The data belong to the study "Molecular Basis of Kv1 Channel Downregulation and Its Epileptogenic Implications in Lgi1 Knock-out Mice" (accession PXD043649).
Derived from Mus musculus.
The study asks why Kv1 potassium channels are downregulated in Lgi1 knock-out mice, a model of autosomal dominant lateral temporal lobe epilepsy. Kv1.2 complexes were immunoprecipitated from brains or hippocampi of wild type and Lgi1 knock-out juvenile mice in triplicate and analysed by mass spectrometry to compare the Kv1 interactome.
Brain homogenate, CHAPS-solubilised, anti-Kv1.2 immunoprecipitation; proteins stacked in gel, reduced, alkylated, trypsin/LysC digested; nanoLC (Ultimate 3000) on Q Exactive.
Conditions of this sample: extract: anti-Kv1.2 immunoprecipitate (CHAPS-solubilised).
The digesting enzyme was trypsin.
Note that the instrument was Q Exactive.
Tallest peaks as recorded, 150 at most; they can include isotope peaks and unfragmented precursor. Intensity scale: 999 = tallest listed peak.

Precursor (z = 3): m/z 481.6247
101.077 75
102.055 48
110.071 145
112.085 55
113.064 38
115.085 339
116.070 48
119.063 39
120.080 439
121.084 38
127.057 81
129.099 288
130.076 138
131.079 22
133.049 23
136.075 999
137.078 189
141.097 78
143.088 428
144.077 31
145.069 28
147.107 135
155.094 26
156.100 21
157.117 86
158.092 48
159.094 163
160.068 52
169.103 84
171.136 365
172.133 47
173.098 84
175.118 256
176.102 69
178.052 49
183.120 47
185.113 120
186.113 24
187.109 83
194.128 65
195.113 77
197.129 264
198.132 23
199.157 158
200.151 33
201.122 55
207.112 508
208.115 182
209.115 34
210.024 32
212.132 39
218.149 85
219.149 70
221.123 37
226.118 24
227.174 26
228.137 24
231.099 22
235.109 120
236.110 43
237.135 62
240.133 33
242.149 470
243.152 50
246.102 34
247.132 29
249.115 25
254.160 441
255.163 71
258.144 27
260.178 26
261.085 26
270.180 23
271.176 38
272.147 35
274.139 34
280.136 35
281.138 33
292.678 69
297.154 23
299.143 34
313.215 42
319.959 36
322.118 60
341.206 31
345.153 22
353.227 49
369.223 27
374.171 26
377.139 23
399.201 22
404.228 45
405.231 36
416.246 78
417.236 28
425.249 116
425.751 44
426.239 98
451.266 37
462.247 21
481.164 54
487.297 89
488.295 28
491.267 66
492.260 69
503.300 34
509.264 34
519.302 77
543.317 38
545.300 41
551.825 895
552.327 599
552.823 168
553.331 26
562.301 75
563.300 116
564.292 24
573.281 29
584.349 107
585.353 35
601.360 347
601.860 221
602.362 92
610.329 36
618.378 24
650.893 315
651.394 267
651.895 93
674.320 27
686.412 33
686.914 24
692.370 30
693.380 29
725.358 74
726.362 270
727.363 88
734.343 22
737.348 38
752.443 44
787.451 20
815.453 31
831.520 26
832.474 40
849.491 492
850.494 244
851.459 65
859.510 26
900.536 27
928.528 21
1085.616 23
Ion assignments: 175.12 y1, 487.30 y5, 584.35 y6, 292.68 y6(2+), 752.44 y8, 849.49 y9, 425.25 y9(2+), 503.30 y10(2+), 551.83 y11(2+), 601.36 y12(2+), 650.89 y13(2+), 686.41 y14(2+), 242.15 b3, 859.51 b9, 158.09 y1-17, 271.18 y2-17, 1085.62 y11-17, 543.32 y11-17(2+), 115.09 a2, 831.52 a9, 226.12 int. PAG, 240.13 int. APA, 270.18 int. AVV, 297.15 int. APAG, 353.23 int. VPR, 519.30 int. PRPPA, 112.09 immonium R-17, 243.15 b3+i, 425.75 y9(2+)+i, 488.30 y5+i, 552.33 y11(2+)+i, 552.82 y11(2+)+2i, 585.35 y6+i, 601.86 y12(2+)+i, 602.36 y12(2+)+2i, 651.39 y13(2+)+i, 651.90 y13(2+)+2i, 686.91 y14(2+)+i, 850.49 y9+i
Proposed peptides:
#1 AAVVPRPPAPAGALR	0.99
Chemical formula: C65H111N21O16 | Calculated monoisotopic mass: 1441.8518 Da | Mass error: +0.3 ppm | Explained intensity: 39% | Backbone bonds with an ion: 10 of 14 | Protein match: Potassium voltage-gated channel, shaker-related subfamily, beta member 3 (Kcnab3, Q8VD73) | Taxon: Mus musculus | Neutral mass: 1441.852 Da | Order not shown by the fragments: P8-A9, A11-L14